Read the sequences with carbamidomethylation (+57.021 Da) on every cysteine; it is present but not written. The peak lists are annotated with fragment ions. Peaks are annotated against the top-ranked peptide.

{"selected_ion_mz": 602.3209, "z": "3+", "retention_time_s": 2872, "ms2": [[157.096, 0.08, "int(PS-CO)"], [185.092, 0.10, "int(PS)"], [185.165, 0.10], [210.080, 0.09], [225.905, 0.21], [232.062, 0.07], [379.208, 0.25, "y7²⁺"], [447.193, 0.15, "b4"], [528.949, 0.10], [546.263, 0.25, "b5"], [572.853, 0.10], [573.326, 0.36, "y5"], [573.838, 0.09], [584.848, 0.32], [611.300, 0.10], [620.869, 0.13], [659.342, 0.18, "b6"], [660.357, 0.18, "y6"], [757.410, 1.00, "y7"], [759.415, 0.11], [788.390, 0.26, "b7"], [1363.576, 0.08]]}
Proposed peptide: M(ox)LDAVIEFLPSPTEVK
Match confidence: 90%
Chemical formula: C82H133N17O26S
Calculated monoisotopic mass: 1803.9328 Da
Share of listed intensity explained: 65%
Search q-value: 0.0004
Precursor neutral mass: 1803.941 Da

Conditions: Cleaved with trypsin. These are HCD spectra acquired on Q Exactive HF.